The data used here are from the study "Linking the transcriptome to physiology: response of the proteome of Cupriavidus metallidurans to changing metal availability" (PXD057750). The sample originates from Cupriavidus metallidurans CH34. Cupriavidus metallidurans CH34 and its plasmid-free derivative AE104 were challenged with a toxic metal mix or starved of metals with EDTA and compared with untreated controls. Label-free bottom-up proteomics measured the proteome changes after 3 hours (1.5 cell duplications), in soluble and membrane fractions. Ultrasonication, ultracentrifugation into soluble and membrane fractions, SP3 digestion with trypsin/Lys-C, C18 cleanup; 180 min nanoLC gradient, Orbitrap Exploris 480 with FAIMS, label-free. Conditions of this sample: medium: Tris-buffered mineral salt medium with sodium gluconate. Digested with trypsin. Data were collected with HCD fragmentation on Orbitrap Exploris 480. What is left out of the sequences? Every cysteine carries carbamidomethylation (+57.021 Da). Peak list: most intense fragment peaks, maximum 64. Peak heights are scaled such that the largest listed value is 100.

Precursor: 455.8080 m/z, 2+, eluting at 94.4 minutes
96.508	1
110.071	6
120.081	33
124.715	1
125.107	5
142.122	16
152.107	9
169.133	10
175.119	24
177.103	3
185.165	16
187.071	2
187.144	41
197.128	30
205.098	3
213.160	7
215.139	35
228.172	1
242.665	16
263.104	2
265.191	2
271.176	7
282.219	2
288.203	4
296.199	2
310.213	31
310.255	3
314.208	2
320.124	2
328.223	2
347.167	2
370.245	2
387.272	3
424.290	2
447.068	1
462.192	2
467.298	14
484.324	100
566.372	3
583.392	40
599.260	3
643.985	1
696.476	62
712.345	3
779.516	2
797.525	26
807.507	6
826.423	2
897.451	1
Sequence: LTIVPVLR, 99%
Modified residues: none | Precursor error: +0.3 ppm | Matched intensity: 78% | Backbone bonds with an ion: 7 of 7 | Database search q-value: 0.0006 | From protein: Uracil phosphoribosyltransferase (upp, Q1LQA2) | Organism: Cupriavidus metallidurans | Measured neutral mass: 909.601 Da
Ions assigned:
ion	m/z
y(1)	175.119
IV-28 internal	185.165
a(2)	187.144
b(2)-18	197.128
IV internal	213.160
b(2)	215.139
y(4)^2	242.665
y(2)-17	271.176
y(2)	288.203
b(3)-18	310.213
TIV internal	314.208
b(3)	328.223
y(3)-17	370.245
y(3)	387.272
y(4)-17	467.298
y(4)	484.324
y(5)	583.392
y(6)	696.476
y(7)-18	779.516
y(7)	797.525